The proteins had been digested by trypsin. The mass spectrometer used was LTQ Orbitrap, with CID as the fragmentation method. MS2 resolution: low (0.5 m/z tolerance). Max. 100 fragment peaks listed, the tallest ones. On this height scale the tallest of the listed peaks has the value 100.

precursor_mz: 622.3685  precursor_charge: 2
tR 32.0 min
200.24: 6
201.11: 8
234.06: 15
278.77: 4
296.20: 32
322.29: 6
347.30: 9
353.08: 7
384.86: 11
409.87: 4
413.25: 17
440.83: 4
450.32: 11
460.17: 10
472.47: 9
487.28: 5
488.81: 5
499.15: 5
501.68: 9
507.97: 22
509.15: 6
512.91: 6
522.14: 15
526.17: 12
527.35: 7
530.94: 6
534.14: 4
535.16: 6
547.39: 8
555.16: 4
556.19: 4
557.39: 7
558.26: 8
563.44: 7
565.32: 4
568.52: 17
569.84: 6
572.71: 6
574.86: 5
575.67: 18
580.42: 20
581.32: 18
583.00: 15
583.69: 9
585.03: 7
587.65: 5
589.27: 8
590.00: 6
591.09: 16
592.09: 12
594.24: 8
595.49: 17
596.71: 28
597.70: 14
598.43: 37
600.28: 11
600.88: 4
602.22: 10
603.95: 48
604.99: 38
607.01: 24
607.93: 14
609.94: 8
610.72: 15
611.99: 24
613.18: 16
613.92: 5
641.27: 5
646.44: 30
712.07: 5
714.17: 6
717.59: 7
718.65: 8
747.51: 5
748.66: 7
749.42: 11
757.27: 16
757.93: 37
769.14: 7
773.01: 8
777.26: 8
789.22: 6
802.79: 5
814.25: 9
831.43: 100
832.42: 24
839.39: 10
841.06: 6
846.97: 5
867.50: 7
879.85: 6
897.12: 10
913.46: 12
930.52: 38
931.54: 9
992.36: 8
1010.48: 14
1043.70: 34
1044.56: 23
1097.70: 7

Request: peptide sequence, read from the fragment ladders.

Given a precursor m/z of 622.3685 and a charge of 2+, the neutral mass equals 1242.722 Da.

y series, C-terminal end first, starting from the mass of water plus a proton (19.018):
y2 234.06: +215.04 = a gap that could be K/Q + S, or N + T
y3 347.30: +113.24 = L/I
y4 460.17: +112.87 = L/I
y? 646.44: +186.27 = a gap that could be W, or A + D, or E + G, or S + V
y? 717.59: +71.15 = A
y? 831.43: +113.84 = N
y? 930.52: +99.09 = V
y? 1043.70: +113.18 = L/I
Gap between the last y ion and the whole peptide (MH+): 200.03 = a gap that could be A + E, or L/I + S, or T + V

Series: b; read from: N-terminus; start: a proton (1.007):
b2 201.11: +200.10 = a gap that could be A + E, or L/I + S, or T + V
b4 413.25: +212.14 = a gap that could be D + P, or L/I + V
b6 598.43: +185.18 = a gap that could be A + N, or G + K/Q
b? 1010.48: +412.05 = an unassigned stretch
b? 1097.70: +87.22 = S
From: last b ion; to: whole peptide (MH+ - H2O); difference: 128.02 = K/Q

These singly charged ions give only part of the sequence: <gap 200.10>LVNA<gap 186.27>LLS(K/Q). I and L are not distinguished.

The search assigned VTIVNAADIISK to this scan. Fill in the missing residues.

200.10 = VT (calculated 200.116)
186.27 = AD (calculated 186.064)
The peptide's calculated mass is 1242.718 Da.

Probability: 99%
Explained peaks:
mz,ion
201.11,b2
234.06,y2
296.20,b3-H2O
347.30,y3
413.25,b4
460.17,y4
557.39,y5-H2O
580.42,b6-H2O
598.43,b6
646.44,y6
717.59,y7
831.43,y8
832.42,y8+i
930.52,y9
931.54,y9+i
1010.48,b10
1043.70,y10
1044.56,y10+i
1097.70,b11